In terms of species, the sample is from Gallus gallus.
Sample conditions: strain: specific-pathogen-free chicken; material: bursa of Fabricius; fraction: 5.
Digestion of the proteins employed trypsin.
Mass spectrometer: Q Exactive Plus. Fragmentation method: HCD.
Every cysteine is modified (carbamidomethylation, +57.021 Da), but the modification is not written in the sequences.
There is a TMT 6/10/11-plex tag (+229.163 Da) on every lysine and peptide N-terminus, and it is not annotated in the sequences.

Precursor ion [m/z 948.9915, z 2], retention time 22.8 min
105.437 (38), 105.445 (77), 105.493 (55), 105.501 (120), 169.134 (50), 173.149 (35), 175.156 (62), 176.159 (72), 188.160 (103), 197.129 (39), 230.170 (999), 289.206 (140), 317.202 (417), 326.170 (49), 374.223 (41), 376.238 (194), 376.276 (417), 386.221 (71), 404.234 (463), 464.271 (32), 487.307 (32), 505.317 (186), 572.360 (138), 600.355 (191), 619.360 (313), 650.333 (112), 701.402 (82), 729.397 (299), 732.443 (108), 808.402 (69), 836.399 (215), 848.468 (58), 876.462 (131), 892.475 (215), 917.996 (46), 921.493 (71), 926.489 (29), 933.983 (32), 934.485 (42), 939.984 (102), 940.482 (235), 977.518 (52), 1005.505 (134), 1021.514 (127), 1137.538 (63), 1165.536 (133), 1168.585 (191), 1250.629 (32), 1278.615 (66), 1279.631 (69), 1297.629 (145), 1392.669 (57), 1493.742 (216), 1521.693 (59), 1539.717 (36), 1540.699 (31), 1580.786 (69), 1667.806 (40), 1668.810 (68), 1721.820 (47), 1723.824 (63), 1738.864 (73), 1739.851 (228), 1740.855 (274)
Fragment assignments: 230.17 whole tag, 404.23 b2, 317.20 b1, 376.28 y1, 619.36 y3, 729.40 b5, 940.48 precursor-NH3^2, 1493.74 y10, 892.48 y5, 376.24 a2, 600.36 b4, 1168.59 y7, 505.32 y2, 1297.63 y8, 289.21 a1, 572.36 a4, 1005.51 b7, 1165.54 b8, 876.46 b6, 1021.51 y6, 732.44 y4, 939.98 precursor-H2O^2, 701.40 a5, 386.22 b2-H2O, 1580.79 y11, 1278.62 b9, 1137.54 a8, 1521.69 b11, 848.47 a6, 1392.67 b10, 977.52 a7, 169.13 PV-CO internal, 326.17 PVE internal, 197.13 PV internal, 487.31 y2-H2O, 1250.63 a9
Best match: SSPVEFECINEK
Match confidence: 0.99
PTMs: only the fixed ones
Calculated mass: 1895.9705 Da
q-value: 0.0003